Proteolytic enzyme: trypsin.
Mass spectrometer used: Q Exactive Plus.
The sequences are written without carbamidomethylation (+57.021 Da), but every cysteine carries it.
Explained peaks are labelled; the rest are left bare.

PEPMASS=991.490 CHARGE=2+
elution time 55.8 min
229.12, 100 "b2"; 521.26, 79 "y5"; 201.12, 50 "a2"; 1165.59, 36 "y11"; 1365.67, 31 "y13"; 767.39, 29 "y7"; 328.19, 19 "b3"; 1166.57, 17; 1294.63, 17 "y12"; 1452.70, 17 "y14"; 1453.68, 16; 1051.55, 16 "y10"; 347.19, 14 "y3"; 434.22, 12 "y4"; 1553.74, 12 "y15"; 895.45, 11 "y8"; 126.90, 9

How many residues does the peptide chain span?
Residues: 19.

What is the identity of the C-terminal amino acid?
Lysine [K].

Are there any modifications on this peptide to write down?
No.

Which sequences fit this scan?
VEVTTSAENGVQFVSSAEK
Confidence: confident, 99%

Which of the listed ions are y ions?
y3, y4, y5, y7, y8, y10, y11, y12, y13, y14 and y15.

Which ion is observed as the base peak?
The peak at m/z 229.12 is the ion b2, which here means the first 2 residues (VE), charge 1+.